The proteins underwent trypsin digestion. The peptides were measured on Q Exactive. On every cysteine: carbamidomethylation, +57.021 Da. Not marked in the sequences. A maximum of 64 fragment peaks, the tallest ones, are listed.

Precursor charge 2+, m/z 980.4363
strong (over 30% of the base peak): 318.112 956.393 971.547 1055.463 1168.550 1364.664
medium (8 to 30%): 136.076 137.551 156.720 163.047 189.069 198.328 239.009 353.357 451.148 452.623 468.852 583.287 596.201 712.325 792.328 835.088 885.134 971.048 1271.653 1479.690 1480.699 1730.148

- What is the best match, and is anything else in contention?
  {"MGEYDPVLVEDESSAYR": "very strong"}

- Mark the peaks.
  583.287 → y5
712.325 → y6
956.393 → y8
1055.463 → y9
1168.550 → y10
1364.664 → y12
1479.690 → y13
189.069 → b2
318.112 → b3
596.201 → b5
792.328 → b7
136.076 → imm(Y)
1480.699 → y13 isotope

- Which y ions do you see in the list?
  y5, y6, y8, y9, y10, y12 and y13.

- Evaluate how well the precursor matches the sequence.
  The calculated m/z is 980.4357, so the error is +0.6 ppm.

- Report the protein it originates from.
  Zgc:194887 (zgc:194887, A0A671WVA5), residues 154 to 170.

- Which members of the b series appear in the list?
  b2, b3, b5 and b7.